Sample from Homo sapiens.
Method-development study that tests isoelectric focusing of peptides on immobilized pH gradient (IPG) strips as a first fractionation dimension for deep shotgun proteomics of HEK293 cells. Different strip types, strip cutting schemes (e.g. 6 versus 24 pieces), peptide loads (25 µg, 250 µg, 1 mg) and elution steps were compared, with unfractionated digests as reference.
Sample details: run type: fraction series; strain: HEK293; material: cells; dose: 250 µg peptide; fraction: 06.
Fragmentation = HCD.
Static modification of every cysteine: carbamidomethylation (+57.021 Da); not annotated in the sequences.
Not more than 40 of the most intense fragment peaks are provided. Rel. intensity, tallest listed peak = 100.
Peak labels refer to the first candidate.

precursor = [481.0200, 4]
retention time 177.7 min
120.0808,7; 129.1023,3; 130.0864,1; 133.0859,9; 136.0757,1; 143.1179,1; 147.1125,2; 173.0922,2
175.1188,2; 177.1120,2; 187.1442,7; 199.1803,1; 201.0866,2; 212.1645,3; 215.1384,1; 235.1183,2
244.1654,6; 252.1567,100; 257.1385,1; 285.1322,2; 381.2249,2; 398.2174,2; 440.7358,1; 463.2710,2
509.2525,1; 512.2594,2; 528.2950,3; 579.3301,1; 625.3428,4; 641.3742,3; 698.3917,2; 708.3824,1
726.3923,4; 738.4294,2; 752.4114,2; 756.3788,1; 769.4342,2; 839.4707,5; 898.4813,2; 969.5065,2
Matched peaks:
- F immonium, 120.0808
- a2, 187.1442
- y2, 244.1654
- b8, 839.4707
- b7, 726.3923
- y5, 641.3742
- y4, 528.2950
- y1-H2O, 129.1023
- internal LFH, 398.2174
- y1, 147.1125
- y3, 381.2249
- y8, 969.5065
- y6-NH3, 752.4114
- y7, 898.4813
- y6, 769.4342
- b2, 215.1384
- y1-NH3, 130.0864
- b6, 579.3301
- b7-H2O, 708.3824
- y7-H2O^2, 440.7358
Sequence: TILHGGFLLAEQLFHPK (99%)
Molecular formula: C92H141N23O22 | From protein: Gem-associated protein 4 (GEMIN4, P57678) | Location: 13-29 | Organism: Homo sapiens | Stretches of unproven order: T1-I2, L3-G6